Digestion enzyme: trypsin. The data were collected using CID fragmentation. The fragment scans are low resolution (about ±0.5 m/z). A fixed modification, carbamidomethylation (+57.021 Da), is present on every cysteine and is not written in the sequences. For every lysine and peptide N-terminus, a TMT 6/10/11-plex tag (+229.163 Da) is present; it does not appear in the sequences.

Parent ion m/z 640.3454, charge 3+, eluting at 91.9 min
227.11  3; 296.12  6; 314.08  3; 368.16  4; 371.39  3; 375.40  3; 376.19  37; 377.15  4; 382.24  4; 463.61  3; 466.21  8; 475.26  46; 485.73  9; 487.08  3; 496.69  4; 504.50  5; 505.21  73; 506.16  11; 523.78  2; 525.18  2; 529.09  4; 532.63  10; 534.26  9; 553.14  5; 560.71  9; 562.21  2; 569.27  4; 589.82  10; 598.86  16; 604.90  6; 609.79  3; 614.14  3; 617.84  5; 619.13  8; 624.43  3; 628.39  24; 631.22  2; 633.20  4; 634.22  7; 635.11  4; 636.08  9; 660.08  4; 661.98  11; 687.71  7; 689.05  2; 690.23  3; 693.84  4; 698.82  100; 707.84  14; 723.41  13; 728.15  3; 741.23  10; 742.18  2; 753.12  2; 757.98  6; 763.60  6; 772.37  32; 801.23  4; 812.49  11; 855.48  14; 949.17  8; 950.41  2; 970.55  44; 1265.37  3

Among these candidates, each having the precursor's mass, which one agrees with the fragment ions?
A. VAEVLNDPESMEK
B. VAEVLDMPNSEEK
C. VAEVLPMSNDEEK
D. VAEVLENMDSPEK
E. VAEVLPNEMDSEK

The answer is A, VAEVLNDPESMEK.

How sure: confident
Ions assigned:
376.19	y_1+
505.21	y_2+
636.08	y_3+
723.41	y_4+
475.26	y_6++
532.63	y_7++
628.39	b_4+
741.23	b_5+
855.48	b_6+
970.55	b_7+
485.73	b_7++
534.26	b_8++
598.86	b_9++
707.84	b_11++
772.37	b_12++
382.24	b_2-H2O+
698.82	b_11-H2O++
589.82	y_8++ or b_9-H2O++
377.15	y_1+ 13C
506.16	y_2+ 13C
742.18	b_5+ 13C